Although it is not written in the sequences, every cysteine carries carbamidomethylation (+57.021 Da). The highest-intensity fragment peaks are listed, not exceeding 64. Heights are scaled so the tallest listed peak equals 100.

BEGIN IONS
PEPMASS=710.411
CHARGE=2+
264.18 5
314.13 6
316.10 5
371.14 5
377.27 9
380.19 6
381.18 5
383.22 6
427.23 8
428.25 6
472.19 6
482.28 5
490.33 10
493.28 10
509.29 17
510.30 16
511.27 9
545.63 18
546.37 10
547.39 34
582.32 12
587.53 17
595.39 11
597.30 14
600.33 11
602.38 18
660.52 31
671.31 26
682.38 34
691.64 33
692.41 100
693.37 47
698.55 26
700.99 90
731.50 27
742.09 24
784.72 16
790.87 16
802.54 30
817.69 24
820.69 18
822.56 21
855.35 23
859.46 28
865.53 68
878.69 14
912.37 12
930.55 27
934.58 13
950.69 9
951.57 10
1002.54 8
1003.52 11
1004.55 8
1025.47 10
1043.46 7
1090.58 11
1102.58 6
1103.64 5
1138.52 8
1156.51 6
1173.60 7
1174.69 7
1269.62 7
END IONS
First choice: ESLCQAALGLILK(+4.03)
Certainty: confident
Next best: nothing close
Mods: a SILAC label on K13
Calculated mass: 1418.8105 Da
Matched intensity: 36%
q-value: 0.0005
Source protein: Methylcrotonoyl-CoA carboxylase subunit alpha, mitochondrial (MCCC1, Q96RQ3)
Protein positions: 506-518
Protein's organism: Homo sapiens
Residues the ladder does not order: E1-S2
Peak annotations: 264.18: y_2+ | 377.27: y_3+ | 472.19: b_4-H2O+ | 490.33: y_4+ | 547.39: y_5+ | 600.33: b_5-H2O+ | 602.38: y_11++ | 660.52: y_6+ | 671.31: b_6-H2O+ | 700.99: precursor-H2O++ | 731.50: y_7+ | 802.54: y_8+ | 855.35: b_8-H2O+ | 912.37: b_9-H2O+ | 930.55: y_9+ | 1025.47: b_10-H2O+ | 1043.46: b_10+ | 1090.58: y_10+ | 1138.52: b_11-H2O+ | 1156.51: b_11+ | 1269.62: b_12+

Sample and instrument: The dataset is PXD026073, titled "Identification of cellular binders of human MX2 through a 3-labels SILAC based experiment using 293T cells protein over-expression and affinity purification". Species: Homo sapiens. Sample details: strain: 293T; material: cell lysate; extract: streptavidin affinity purification. Digest: trypsin. The experiment used LTQ Orbitrap Velos as its mass spectrometer. Low-resolution MS/MS; allow 0.5 m/z on fragment masses.